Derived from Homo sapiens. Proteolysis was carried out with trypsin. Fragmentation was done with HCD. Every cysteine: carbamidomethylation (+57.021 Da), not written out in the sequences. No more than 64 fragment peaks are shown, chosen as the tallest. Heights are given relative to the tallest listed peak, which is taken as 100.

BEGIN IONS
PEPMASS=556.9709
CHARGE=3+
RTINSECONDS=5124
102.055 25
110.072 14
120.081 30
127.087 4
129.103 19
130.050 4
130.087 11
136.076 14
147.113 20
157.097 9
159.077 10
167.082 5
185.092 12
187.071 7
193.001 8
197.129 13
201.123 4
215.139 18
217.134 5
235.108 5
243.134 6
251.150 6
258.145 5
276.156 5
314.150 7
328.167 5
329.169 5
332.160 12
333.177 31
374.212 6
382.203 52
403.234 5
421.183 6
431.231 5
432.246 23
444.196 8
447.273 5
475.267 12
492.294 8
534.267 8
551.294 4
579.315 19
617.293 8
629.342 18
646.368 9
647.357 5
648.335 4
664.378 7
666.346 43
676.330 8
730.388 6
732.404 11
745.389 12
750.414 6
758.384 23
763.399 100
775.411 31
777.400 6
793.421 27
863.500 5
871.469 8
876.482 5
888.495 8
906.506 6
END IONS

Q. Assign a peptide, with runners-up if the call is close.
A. [+43.0058]-ELLHKELPSFVGEK
Match probability: 85%
Other possibilities: ELLHK[+43.0058]ELPSFVGEK (15%)
Positional isomers that this scan does not fully resolve.

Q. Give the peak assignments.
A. 147.11 = y1, 276.16 = y2, 333.18 = y3, 432.25 = y4, 579.32 = y5, 666.35 = y6, 763.40 = y7, 382.20 = y7^2+, 876.48 = y8, 664.38 = b5, 793.42 = b6, 906.51 = b7, 129.10 = y1-H2O, 130.09 = y1-NH3, 648.34 = y6-H2O, 745.39 = y7-H2O, 646.37 = b5-H2O, 647.36 = b5-NH3, 775.41 = b6-H2O, 888.50 = b7-H2O, 258.15 = a2, 551.29 = precursor-NH3^3+, 157.10 = int VG, 159.08 = int GE-CO, 167.08 = int PS-H2O, 185.09 = int PS, 187.07 = int GE, 215.14 = int EL-CO, 235.11 = int SF, 243.13 = int EL, 251.15 = int LH, 314.15 = int PSF-H2O, 332.16 = int PSF, 431.23 = int PSFV, 617.29 = int PSFVGE, 102.06 = imm. E, 110.07 = imm. H, 120.08 = imm. F

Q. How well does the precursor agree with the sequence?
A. The m/z should be 556.9700 in theory, so the error is +1.6 ppm.

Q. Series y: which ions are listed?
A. y1, y2, y3, y4, y5, y6, y7 and y8.

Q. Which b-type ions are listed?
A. b5, b6 and b7.

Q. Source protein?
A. Protein S100-A2 (S100A2, P29034), residues 37 to 50.